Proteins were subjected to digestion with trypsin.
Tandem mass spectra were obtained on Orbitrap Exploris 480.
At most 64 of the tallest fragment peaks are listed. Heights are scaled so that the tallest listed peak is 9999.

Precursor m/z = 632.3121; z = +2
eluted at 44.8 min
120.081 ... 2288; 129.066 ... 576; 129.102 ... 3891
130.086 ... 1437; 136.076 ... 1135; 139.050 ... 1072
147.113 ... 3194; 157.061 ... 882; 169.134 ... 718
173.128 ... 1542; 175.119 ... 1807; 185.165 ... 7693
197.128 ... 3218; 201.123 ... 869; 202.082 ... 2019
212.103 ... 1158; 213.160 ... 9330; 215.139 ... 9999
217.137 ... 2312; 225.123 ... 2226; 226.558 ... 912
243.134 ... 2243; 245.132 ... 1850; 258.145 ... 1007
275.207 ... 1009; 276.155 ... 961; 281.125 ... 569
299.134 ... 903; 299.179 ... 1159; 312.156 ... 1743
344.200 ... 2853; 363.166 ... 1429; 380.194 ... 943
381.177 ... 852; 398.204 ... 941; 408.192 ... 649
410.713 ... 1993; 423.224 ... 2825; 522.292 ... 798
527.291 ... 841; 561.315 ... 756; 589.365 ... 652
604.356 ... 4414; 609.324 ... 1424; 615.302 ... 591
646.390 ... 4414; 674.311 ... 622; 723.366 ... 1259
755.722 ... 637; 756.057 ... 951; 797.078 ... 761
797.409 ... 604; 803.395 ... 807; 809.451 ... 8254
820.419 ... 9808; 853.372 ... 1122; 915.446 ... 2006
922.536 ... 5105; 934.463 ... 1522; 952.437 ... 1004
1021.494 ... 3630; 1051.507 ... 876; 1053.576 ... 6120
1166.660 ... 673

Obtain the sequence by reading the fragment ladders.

Precursor neutral mass is 1262.610 Da (m/z 632.3121, charge state 2+).

y ladder, read from the C-terminal end, beginning with water plus a proton (19.018):
y1 147.113: +128.095 = K
y2 276.155: +129.042 = E
y3 423.224: +147.069 = F
y4 522.292: +99.068 = V
y5 609.324: +87.032 = S
y6 723.366: +114.042 = N
y7 820.419: +97.053 = P
y8 934.463: +114.044 = N
y9 1021.494: +87.031 = S
Remainder from the last y ion to MH+: 242.12 = maybe E + L/I, or K + N; order not shown

So far the sequence reads <gap 242.12>SNPNSVFEK, with masses in place of the unread parts.

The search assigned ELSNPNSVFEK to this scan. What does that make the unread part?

242.12 = EL (calculated 242.127)
Total: 1262.614 Da calculated, 1262.610 Da from the precursor.

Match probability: 99%
Annotated peaks: {"immonium F": 120.081, "y1-18": 129.102, "y1-17": 130.086, "y1": 147.113, "a2": 215.139, "b2-18": 225.123, "b2": 243.134, "y2-18": 258.145, "y2": 276.155, "SNP-18 internal": 281.125, "SNP internal": 299.134, "b3-18": 312.156, "PNSV internal": 398.204, "y7^2": 410.713, "y3": 423.224, "y4": 522.292, "y5": 609.324, "PNSVFE internal": 674.311, "y6": 723.366, "y7-17": 803.395, "y7": 820.419, "y8": 934.463, "y9": 1021.494}